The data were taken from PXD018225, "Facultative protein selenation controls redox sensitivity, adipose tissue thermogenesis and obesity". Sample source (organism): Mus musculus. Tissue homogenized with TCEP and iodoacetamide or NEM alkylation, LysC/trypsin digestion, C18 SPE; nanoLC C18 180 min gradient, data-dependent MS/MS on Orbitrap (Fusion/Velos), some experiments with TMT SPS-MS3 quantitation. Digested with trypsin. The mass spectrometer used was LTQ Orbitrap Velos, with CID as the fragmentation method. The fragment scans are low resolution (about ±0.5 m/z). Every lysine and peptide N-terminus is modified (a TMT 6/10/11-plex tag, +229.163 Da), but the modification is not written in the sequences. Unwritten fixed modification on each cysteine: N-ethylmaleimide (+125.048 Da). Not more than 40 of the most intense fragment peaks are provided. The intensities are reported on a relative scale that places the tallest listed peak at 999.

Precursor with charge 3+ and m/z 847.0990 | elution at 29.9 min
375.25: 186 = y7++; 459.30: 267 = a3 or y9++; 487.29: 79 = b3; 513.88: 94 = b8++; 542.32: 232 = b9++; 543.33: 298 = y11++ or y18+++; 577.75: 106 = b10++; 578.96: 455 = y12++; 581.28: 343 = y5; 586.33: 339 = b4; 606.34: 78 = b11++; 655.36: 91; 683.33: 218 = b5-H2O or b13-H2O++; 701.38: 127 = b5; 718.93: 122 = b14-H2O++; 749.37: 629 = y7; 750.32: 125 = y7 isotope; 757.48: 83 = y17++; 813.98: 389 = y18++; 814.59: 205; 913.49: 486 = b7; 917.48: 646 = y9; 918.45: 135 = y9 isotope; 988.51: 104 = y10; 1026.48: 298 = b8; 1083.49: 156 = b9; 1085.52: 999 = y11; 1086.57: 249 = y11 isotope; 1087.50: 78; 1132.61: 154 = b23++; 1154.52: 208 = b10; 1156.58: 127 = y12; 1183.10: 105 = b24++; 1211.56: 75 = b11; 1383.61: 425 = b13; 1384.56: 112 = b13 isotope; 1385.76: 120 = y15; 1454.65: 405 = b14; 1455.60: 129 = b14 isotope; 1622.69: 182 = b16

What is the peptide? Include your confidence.
DAAVS[Formyl]PDLGAGGDAPAPAPAPAHTR
Estimated confidence: very likely, 90%

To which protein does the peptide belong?
Diacylglycerol O-acyltransferase 1 (Dgat1, Q9Z2A7), residues 36 to 60.

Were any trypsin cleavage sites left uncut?
No missed cleavages.